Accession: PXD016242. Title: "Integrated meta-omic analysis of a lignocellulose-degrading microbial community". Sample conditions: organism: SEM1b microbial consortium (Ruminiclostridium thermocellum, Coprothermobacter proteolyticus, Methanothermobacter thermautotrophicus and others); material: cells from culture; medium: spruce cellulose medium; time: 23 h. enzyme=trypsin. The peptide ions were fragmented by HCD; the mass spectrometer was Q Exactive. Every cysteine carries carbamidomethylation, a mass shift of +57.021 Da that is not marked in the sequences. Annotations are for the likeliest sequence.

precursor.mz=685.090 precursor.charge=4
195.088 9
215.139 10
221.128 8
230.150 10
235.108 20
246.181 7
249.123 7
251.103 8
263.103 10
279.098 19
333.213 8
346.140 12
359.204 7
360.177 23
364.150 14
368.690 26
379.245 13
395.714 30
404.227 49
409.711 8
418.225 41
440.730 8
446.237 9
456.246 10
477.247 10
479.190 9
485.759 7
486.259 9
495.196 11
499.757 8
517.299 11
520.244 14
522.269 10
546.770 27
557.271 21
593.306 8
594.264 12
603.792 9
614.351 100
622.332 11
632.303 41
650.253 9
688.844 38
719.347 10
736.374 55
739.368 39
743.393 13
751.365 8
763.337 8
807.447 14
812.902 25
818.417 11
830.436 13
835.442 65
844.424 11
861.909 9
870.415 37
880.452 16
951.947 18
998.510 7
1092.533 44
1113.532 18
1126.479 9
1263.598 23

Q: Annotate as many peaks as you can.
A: 246.18 is y(2), 333.21 is y(3), 517.30 is y(5), 614.35 is y(6), 743.39 is y(7), 880.45 is y(8), 440.73 is y(8)²⁺, 1092.53 is y(10), 546.77 is y(10)²⁺, 603.79 is y(11)²⁺, 1263.60 is y(12), 632.30 is y(12)²⁺, 688.84 is y(13)²⁺, 739.37 is y(14)²⁺, 812.90 is y(15)²⁺, 870.42 is y(16)²⁺, 951.95 is y(17)²⁺, 379.25 is b(3), 622.33 is b(6), 736.37 is b(7), 368.69 is b(7)²⁺, 835.44 is b(8), 418.23 is b(8)²⁺, 998.51 is b(9), 499.76 is b(9)²⁺, 1113.53 is b(10), 557.27 is b(10)²⁺, 861.91 is y(16)-NH3²⁺, 719.35 is b(7)-NH3, 360.18 is b(7)-NH3²⁺, 818.42 is b(8)-NH3, 409.71 is b(8)-NH3²⁺, 807.45 is a(8), 195.09 is int HG, 215.14 is int TL, 221.13 is int FT-CO, 235.11 is int DF-CO, 249.12 is int FT, 251.10 is int YD-CO, 263.10 is int DF, 279.10 is int YD, 346.14 is int DFT-H2O, 364.15 is int DFT, 479.19 is int PDHE

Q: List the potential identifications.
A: KIHGADNVYDFTLGNPDHEPPSSVK
Assignment confidence: 0.99

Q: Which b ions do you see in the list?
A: b3, b6, b7, b8, b9 and b10.

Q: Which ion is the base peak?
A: For m/z 614.351, the assignment is y(6): the last 6 residues (PPSSVK), charge 1+.

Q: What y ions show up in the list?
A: y2, y3, y5, y6, y7, y8, y10, y11, y12, y13, y14, y15, y16 and y17.